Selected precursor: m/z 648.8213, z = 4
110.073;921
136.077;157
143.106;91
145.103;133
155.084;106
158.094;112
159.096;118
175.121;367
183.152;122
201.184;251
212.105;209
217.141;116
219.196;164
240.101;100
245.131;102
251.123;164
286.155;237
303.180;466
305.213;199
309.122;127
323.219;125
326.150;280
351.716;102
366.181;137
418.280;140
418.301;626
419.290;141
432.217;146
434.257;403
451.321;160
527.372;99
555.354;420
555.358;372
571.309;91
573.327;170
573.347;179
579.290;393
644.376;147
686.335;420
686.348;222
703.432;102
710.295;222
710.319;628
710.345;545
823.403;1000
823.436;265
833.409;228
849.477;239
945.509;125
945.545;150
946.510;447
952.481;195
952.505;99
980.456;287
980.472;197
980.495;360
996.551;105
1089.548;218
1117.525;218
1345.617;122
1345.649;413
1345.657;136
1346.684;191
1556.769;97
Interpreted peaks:
m/z 175.121: y1 +R
m/z 303.180: y2 +Q
m/z 432.217: y3 +E
m/z 579.290: y4 +F
m/z 710.319: y5 +M
m/z 823.403: y6 +I
m/z 434.257: b1 +[iTRAQ8plex]-E
m/z 571.309: b2 +H
m/z 286.155: b2^2
m/z 686.335: b3 +D
m/z 833.409: b4 +F
m/z 980.472: b5 +F
m/z 1117.525: b6 +H
m/z 1345.649: b8 +LD
m/z 1556.769: b10 +PN
m/z 158.094: y1-NH3
m/z 1345.617: y11-NH3
m/z 952.481: a5
m/z 245.131: int(IM)
m/z 110.073: immonium H
m/z 305.213: tag ion
Putative IDs:
- [iTRAQ8plex]-EHDFFHLDPNNVIMFEQR	very high, 99%
Calculated monoisotopic mass: 2591.2534 Da
Precursor mass error: +1.0 ppm
Cleavages seen: 14 of 17
Precursor neutral mass: 2591.256 Da
Order taken from the database: L7-D8, P9-N10, N11-V12

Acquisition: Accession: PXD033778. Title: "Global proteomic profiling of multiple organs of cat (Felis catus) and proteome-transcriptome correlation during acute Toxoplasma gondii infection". The biological source of the sample is Felis catus. Sample details: time: 7 days post-infection. Protein digestion was performed with trypsin. Spectrometer: TripleTOF 5600.